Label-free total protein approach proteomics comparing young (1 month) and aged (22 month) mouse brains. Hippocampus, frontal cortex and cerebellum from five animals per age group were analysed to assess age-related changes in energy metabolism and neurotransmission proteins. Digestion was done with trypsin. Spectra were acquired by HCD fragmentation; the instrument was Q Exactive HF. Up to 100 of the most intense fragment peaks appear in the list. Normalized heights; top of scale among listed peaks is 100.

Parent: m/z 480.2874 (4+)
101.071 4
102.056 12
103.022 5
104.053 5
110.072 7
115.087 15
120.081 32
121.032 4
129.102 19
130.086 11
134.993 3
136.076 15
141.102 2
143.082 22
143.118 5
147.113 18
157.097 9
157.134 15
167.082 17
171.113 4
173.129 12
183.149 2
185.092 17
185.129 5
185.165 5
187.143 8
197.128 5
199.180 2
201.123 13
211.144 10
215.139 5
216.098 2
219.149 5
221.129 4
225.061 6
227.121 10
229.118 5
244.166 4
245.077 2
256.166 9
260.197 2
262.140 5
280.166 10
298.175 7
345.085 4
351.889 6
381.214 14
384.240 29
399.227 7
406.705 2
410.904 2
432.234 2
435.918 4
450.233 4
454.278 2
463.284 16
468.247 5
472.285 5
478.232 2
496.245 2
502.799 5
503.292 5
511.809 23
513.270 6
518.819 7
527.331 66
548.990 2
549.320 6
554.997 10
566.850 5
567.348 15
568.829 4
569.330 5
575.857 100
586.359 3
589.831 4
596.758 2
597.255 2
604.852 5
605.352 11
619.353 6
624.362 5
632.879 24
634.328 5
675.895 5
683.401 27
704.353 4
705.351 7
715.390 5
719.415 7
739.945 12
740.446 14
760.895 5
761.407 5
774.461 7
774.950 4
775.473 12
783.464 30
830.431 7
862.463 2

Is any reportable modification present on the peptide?
Nope.

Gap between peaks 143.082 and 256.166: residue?
Spacing 113.084 -> leucine or isoleucine (L/I), residue mass 113.084.

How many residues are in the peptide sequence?
18 residues long.

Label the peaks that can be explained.
147.113 -> y1 | 527.331 -> y9^2 | 351.889 -> y9^3 | 575.857 -> y10^2 | 384.240 -> y10^3 | 632.879 -> y11^2 | 683.401 -> y12^2 | 739.945 -> y13^2 | 783.464 -> y14^2 | 554.997 -> y15^3 | 143.082 -> b2 | 256.166 -> b3 | 129.102 -> y1-H2O | 130.086 -> y1-NH3 | 518.819 -> y9-NH3^2 | 566.850 -> y10-H2O^2 | 567.348 -> y10-NH3^2 | 624.362 -> y11-NH3^2 | 774.461 -> y14-H2O^2 | 774.950 -> y14-NH3^2 | 115.087 -> a2 | 157.097 -> internal-PS-CO | 157.134 -> internal-AL-CO | 167.082 -> internal-PS-H2O | 173.129 -> internal-SL-CO | 183.149 -> internal-LP-CO | 185.092 -> internal-PS | 185.129 -> internal-AL | 187.143 -> internal-LT-CO | 197.128 -> internal-LT-H2O | 201.123 -> internal-SL | 211.144 -> internal-LP | 215.139 -> internal-LT | 216.098 -> internal-TN | 280.166 -> internal-LPS-H2O | 298.175 -> internal-LPS | 399.227 -> internal-PSLT | 454.278 -> internal-SPIR | 513.270 -> internal-PSLTN | 740.446 -> y13^2 M+1

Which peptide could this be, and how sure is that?
AALPSLTNPPSLSPIRRK 99%

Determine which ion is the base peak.
The peak at m/z 575.857 is assigned to y10^2, which represents the last 10 residues (PPSLSPIRRK), charge 2+.

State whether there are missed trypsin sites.
2, after R16 and R17.

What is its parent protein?
Huntingtin (Htt, P42859), residues 1147 to 1164.

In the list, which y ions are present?
y1, y9, y10, y11, y12, y13, y14 and y15.